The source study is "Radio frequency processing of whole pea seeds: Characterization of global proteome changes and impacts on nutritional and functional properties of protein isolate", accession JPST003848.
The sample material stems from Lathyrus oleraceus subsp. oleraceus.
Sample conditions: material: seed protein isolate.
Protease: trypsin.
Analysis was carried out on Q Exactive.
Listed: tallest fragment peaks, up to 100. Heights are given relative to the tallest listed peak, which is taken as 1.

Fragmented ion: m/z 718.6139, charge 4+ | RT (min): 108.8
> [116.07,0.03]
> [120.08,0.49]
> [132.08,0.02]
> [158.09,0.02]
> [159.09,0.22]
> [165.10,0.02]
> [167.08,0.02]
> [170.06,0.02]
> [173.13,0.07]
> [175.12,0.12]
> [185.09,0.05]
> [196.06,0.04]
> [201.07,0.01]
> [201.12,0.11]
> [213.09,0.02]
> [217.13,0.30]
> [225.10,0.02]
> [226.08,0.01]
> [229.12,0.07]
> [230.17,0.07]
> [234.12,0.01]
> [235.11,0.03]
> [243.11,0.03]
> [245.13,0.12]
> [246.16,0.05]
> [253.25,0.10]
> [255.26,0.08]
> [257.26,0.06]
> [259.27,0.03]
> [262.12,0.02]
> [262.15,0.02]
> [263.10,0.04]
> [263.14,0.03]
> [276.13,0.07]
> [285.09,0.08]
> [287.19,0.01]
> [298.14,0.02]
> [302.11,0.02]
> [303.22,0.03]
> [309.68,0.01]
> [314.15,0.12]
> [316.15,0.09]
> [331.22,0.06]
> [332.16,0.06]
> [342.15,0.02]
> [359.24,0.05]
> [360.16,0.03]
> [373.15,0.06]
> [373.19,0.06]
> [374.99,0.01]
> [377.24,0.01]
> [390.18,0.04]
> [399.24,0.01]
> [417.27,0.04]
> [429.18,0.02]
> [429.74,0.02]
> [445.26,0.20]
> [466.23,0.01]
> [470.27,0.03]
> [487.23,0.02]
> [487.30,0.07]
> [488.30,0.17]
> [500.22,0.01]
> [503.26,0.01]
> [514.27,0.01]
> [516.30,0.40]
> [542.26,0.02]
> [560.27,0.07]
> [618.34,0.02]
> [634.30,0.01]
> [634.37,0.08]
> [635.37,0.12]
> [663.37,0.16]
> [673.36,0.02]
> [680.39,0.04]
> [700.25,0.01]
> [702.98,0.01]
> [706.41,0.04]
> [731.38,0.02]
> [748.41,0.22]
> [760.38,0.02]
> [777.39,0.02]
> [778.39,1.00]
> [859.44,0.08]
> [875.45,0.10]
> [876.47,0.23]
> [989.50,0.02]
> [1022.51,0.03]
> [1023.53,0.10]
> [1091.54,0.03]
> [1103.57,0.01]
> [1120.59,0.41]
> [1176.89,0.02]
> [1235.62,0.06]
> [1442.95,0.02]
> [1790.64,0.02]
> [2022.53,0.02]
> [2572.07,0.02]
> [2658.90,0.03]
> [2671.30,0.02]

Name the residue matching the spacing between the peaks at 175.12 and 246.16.
The gap comes to 71.04. The residue that fits is alanine (A), residue mass 71.04.

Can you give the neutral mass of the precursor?
Neutral mass: 2870.426 Da; formula: (m/z − 1.00728) × 4.

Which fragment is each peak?
y1 +R 175.12
y2 +A 246.16
y3 +L 359.24
y4 +Q 487.30
y5 +F 634.37
y6 +N 748.41
y7 +Q 876.47
y8 +F 1023.53
y9 +P 1120.59
y10 +D 1235.62
b1 +[TMT6plex]-T 331.22
b2 +N 445.26
b3 +A 516.30
b4 +F 663.37
b5 +D 778.39
b6 +P 875.45
b7 +F 1022.51
y1-NH3 158.09
y4-NH3 470.27
y6-NH3 731.38
y7-NH3 859.44
y9-NH3 1103.57
b5-H2O 760.38
b8-H2O 1091.54
a1 303.22
a2 417.27
a3 488.30
a4 635.37
internal SL-CO 173.13
internal DP-CO 185.09
internal SL 201.12
internal DP 213.09
internal PF-CO 217.13
internal LD 229.12
internal NF-CO 234.12
internal FS 235.11
internal QN 243.11
internal PF 245.13
internal NF 262.12
internal FD 263.10
internal FQ 276.13
internal SLD-H2O 298.14
internal WD 302.11
internal PFS-H2O 314.15
internal SLD 316.15
internal PFS 332.16
internal FDP 360.16
internal PFQ 373.19
internal FQN 390.18
internal PFQN 487.23
internal PFSLD 560.27
internal PFQNF 634.30
internal PFSLDL 673.36
F immonium 120.08
W immonium 159.09
cleaved tag 230.17

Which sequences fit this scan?
[TMT6plex]-TNAFDPFSLDLWDPFQNFQLAR [99%]

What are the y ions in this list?
y1, y2, y3, y4, y5, y6, y7, y8, y9 and y10.

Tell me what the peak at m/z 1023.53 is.
At m/z 1023.53 the ion is y8, which denotes the last 8 residues (FQNFQLAR), charge 1+.

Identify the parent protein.
SHSP domain-containing protein (KIW84_021205, A0A9D4Y754, Pisum sativum), residues 32 to 53; the same sequence is also encoded elsewhere (other genes: 1).

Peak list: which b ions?
b1, b2, b3, b4, b5, b6 and b7.